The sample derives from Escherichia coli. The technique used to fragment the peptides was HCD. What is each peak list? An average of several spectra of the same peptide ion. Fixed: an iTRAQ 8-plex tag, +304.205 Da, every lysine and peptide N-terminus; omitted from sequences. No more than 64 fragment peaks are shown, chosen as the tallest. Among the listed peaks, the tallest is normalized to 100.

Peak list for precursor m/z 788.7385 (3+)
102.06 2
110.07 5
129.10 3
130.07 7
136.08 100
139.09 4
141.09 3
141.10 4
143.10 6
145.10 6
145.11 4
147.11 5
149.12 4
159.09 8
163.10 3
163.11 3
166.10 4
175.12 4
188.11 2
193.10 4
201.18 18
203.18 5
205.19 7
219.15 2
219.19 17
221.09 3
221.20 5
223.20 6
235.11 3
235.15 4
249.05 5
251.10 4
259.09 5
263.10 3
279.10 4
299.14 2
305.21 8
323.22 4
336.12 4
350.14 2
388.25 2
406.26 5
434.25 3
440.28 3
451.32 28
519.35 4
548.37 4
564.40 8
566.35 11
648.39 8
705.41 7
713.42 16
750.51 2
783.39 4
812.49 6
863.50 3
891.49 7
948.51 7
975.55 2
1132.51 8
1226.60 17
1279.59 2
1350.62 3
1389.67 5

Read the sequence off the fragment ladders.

The precursor has m/z 788.7385 and charge 3+, which gives a neutral mass of 2363.194 Da.

Here is the y series, read from the C-terminus and starting from water plus a proton (19.018):
y1 451.32: +432.30 = K(+304.21)
y2 566.35: +115.03 = D
y3 713.42: +147.07 = F
y4 812.49: +99.07 = V
y5 975.55: +163.06 = Y
Last y ion to MH+: 1388.65 = residues left unassigned

b-ion series, N-terminus onward, starting at 1.007 (a proton):
b1 406.26: +405.25 = T with the terminal +304.21
b2 519.35: +113.09 = L/I
b3 648.39: +129.04 = E
b4 705.41: +57.02 = G
b5 891.49: +186.08 = W
b6 948.51: +57.02 = G
b8 1226.60: +278.09 = perhaps D + Y, or F + M, or M + M(+15.99) (order unknown)
b9 1389.67: +163.07 = Y

That gives TLEGWG[278.09]YYVFDK; these steps do not settle the rest. Each L may be isoleucine.

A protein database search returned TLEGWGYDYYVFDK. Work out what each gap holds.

278.09 = YD (calculated 278.090)
Calculated mass 2363.194 Da; observed 2363.194 Da.

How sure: confident, 99%
Annotated peaks: 136.08 [imm(Y)], 451.32 [y1], 1226.60 [b8], 713.42 [y3], 566.35 [y2], 159.09 [imm(W)], 305.21 [cleaved tag], 648.39 [b3], 705.41 [b4], 948.51 [b6], 891.49 [b5], 812.49 [y4], 406.26 [b1], 1389.67 [b9], 193.10 [internal GY-CO], 336.12 [internal GYD], 279.10 [internal YD], 251.10 [internal YD-CO], 519.35 [b2], 221.09 [internal GY], 263.10 [internal FD], 863.50 [a5], 235.11 [internal FD-CO], 102.06 [imm(E)], 975.55 [y5]